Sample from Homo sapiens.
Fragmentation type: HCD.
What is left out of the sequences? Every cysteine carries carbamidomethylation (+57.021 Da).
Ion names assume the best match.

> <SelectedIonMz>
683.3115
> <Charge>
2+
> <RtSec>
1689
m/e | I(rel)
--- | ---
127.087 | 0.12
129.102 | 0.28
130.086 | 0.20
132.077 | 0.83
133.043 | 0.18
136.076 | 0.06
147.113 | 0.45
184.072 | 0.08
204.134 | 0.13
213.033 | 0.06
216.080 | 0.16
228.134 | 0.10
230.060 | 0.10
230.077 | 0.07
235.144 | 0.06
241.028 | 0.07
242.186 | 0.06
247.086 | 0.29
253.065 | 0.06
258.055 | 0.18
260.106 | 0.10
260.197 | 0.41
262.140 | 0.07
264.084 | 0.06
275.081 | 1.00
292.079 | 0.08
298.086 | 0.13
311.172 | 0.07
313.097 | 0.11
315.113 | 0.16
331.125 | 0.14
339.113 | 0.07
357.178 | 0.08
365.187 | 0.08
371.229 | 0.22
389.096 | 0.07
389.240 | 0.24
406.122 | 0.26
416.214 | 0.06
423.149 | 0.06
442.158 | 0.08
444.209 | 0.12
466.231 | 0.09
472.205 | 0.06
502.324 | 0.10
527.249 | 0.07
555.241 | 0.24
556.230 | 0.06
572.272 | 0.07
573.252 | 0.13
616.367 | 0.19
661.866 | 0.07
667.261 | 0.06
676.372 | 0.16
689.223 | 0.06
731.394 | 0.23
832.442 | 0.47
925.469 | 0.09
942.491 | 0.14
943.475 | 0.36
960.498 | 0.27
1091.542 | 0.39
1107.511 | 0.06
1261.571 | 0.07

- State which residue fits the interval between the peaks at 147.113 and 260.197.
  They sit 113.084 apart, and that matches leucine or isoleucine (L/I) (residue mass 113.084).

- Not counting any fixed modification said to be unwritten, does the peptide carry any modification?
  None.

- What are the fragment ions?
  * 129.102 = y1-H2O
* 130.086 = y1-NH3
* 133.043 = Imm-C(cam)
* 147.113 = y1
* 228.134 = NL internal
* 230.077 = DN internal
* 242.186 = y2-H2O
* 247.086 = a2
* 258.055 = b2-NH3
* 260.106 = MQ internal
* 260.197 = y2
* 264.084 = CM-CO internal
* 275.081 = b2
* 292.079 = CM internal
* 331.125 = TDN internal
* 357.178 = NLE internal
* 371.229 = y3-H2O
* 389.096 = b3-NH3
* 389.240 = y3
* 406.122 = b3
* 444.209 = TDNL internal
* 472.205 = DNLE internal
* 502.324 = y4
* 616.367 = y5
* 731.394 = y6
* 832.442 = y7
* 942.491 = y8-H2O
* 943.475 = y8-NH3
* 960.498 = y8
* 1091.542 = y9

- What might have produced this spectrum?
  - NCMQTDNLELK (confidence 0.99)

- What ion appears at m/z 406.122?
  Peak at m/z 406.122, assigned b3: the first 3 residues (NCM), charge 1+.

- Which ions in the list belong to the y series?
  y1, y2, y3, y4, y5, y6, y7, y8 and y9.

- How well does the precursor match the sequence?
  +1.5 ppm, based on a calculated m/z of 683.3105.